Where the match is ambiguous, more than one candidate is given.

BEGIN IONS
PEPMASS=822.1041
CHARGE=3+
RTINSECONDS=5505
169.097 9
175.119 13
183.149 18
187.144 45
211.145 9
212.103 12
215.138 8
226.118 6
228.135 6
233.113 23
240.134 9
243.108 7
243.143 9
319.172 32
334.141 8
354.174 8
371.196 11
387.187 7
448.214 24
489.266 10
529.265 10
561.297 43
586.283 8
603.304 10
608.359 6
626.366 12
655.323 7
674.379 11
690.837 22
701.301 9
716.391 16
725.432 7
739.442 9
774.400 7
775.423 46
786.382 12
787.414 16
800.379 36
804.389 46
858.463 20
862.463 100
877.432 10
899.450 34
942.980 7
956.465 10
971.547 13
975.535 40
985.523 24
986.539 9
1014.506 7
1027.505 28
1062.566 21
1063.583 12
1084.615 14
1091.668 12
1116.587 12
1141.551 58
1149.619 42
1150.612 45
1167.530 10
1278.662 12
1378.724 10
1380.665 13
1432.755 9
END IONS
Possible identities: {"DGEKVGDVVGANPAAILAALNKQVD": "99%"}
Modifications: none; Mass error: -2.6 ppm; Protein: Thioredoxin domain-containing protein (SMACR_04684, A0A8S8ZNI7); Neutral mass: 2463.290 Da; Stretches of unproven order: D1-V5, P13-A14, K22-Q23, V24-D25
Explained peaks: 1141.55 [b12], 800.38 [b8], 899.45 [b9], 1027.51 [b11], 233.11 [y2], 690.84 [b15++], 858.46 [y8], 716.39 [y6], 1084.62 [y10], 971.55 [y9], 1380.67 [b15], 1116.59 [b23++], 529.27 [b5], 956.47 [b10], 603.30 [y5], 489.27 [y4], 240.13 [internal PAA], 701.30 [b7], 354.17 [internal ANPA], 586.28 [b6], 655.32 [b14++], 243.11 [internal GAN], 228.14 [internal VGA]
Another precursor seems to contribute: TLGDAFAQPLATQSSLSTLLEGSR (3+), giving 175.12 [y1], 215.14 [b2], 319.17 [y3], 387.19 [b4], 448.21 [y4], 561.30 [y5], 674.38 [y6], 775.42 [y7], 804.39 [b8], 862.46 [y8]

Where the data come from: The sample was taken from Sordaria macrospora. Protease used: trypsin.